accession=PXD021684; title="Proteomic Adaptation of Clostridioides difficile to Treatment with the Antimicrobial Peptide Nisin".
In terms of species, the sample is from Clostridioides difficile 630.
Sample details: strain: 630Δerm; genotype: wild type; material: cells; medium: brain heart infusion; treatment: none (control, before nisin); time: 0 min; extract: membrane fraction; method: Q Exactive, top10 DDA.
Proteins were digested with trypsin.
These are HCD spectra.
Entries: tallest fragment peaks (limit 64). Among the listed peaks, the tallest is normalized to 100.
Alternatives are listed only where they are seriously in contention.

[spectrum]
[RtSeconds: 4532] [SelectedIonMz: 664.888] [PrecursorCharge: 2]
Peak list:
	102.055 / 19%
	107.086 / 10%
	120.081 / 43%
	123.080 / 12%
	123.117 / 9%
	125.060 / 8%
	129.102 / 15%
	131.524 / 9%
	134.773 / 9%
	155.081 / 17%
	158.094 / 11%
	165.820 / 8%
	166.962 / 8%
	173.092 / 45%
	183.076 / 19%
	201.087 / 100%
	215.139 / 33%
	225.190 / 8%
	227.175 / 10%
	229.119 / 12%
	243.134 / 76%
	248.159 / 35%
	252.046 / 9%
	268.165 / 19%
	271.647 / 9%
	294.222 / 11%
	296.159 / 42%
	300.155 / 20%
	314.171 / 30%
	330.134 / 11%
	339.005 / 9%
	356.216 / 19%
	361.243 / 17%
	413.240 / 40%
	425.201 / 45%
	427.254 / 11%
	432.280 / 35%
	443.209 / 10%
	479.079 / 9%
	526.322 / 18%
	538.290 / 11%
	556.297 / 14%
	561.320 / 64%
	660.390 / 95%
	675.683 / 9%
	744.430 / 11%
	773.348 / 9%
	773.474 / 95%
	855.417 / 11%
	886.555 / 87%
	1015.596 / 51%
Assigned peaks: [(201.087, "b2"), (773.474, "y7"), (660.390, "y6"), (886.555, "y8"), (243.134, "internal LE"), (561.320, "y5"), (1015.596, "y9"), (425.201, "b4-18"), (173.092, "a2"), (296.159, "b3-18"), (413.240, "internal IVEA"), (248.159, "y2"), (432.280, "y4"), (215.139, "internal IT"), (314.171, "b3"), (300.155, "internal VEA"), (183.076, "b2-18"), (102.055, "a1"), (356.216, "internal LEL"), (361.243, "y3"), (129.102, "y1-18"), (556.297, "b5"), (229.119, "internal VE"), (538.290, "b5-18"), (427.254, "internal ALEL"), (227.175, "internal LI"), (443.209, "b4")]
Peptide call: EALELIVEAITK
Est. probability: 99%
Bonds covered: 9 of 11 | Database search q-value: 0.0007 | From protein: Enolase (eno, Q181T5) | Observed mass: 1327.761 Da | Stretches of unproven order: E1-A2, T11-K12